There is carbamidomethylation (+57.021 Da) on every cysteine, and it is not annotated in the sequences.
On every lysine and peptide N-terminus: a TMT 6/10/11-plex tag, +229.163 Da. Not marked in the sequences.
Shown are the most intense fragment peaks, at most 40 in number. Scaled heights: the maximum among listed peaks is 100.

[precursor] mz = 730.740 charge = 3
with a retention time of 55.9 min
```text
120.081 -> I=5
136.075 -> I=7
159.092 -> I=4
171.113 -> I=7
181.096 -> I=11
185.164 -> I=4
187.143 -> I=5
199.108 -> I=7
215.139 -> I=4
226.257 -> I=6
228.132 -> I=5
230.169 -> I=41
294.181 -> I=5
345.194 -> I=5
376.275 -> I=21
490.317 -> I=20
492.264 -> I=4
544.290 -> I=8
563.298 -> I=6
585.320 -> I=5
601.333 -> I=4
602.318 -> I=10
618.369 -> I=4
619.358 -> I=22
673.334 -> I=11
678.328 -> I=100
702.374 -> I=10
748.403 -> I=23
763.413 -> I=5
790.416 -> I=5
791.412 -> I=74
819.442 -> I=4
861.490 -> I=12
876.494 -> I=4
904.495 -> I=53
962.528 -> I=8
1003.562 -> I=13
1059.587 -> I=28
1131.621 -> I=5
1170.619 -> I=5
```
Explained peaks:
ion	m/z
y1 +K	376.275
y2 +N	490.317
y3 +E	619.358
y4 +E	748.403
y5 +L	861.490
y6 +T	962.528
y7 +P	1059.587
b1 +D	345.194
b2 +F	492.264
b3 +A	563.298
b4 +D	678.328
b5 +I	791.412
b6 +L	904.495
b7 +V	1003.562
b8 +Q	1131.621
y8-17	1170.619
y8-18(2+)	585.320
a5	763.413
a6	876.494
internal-PT-28	171.113
internal-PT-18	181.096
internal-TL-28	187.143
internal-PT	199.108
internal-TL	215.139
internal-VQ	228.132
Imm-F	120.081
cleaved tag	230.169
Leading candidate: DFADILVQPTLEENK (99%)
Calculated mass: 2189.1985 Da; Share of listed intensity explained: 86%; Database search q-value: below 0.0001; From protein: Midasin (MDN1, Q9NU22); Organism: Homo sapiens; Observed mass: 2189.198 Da

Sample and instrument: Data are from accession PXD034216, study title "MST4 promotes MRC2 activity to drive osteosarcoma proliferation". Origin (species): Homo sapiens. Recorded for this sample: strain: SaOS-2; material: osteosarcoma cells; tmt mix: MST4 overexpression and empty vector control, three replicates each. Digestion was done with trypsin. Instrument: Orbitrap Fusion (fragmentation by HCD).